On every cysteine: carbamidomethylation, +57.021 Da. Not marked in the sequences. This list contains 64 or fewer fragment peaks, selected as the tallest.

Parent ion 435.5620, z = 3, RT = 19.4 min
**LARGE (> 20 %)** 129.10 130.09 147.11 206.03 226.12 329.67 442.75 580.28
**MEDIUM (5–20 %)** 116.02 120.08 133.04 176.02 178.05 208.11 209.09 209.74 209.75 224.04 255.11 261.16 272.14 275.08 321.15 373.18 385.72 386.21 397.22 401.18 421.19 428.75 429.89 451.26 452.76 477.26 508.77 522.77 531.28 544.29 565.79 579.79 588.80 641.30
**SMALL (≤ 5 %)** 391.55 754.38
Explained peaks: y1+ at 147.11; y2+ at 261.16; y3+ at 421.19; y7++ at 452.76; y9+++ at 397.22; b2+ at 272.14; b3+ at 401.18; b5++ at 329.67; b6++ at 386.21; b7++ at 442.75; b8++ at 522.77; b9++ at 579.79; y1-H2O+ at 129.10; y1-NH3+ at 130.09; b2-NH3+ at 255.11; b5-NH3+ at 641.30; b5-NH3++ at 321.15; b6-NH3+ at 754.38; a3+ at 373.18; p-NH3+++ at 429.89; int(CN) at 275.08; Imm-C(cam) at 133.04
ID: DRETRILCNK
ID confidence: 99%
PTMs: only the fixed ones
Elemental formula: C52H93N19O18S
Monoisotopic mass: 1303.6667 Da
Precursor error: -1.9 ppm
Bonds covered: 8 of 9
Order taken from the database: T4-R5

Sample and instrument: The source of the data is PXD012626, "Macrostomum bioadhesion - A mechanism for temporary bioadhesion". Sample organism: Macrostomum lignano. The sample: strain: DV1; material: adhesive footprints. The digesting enzyme was trypsin. The peptide ions were fragmented by HCD; the mass spectrometer was Q Exactive.